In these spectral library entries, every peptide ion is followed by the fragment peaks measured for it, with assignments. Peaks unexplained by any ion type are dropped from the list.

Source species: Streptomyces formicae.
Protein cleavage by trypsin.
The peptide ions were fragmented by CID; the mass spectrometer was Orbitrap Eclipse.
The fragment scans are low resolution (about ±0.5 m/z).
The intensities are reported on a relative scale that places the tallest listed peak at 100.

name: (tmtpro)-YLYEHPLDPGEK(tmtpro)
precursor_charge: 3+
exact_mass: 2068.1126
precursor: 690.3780
moz: [367.7, 451.3, 506.3, 530.3, 580.3, 610.9, 668.3, 734.4, 735.4, 849.4, 850.3, 873.5, 1010.5, 1059.6]
rel: [4, 11, 23, 24, 4, 13, 67, 100, 47, 16, 9, 17, 25, 9]
label: ["y4++", "y1", "b5++", "y7++", "y2", "b7++", "b8++", "y4", "y4 isotope", "y5", "y5 isotope", "b4", "b5", "y7"]
Certainty: near certain, 99%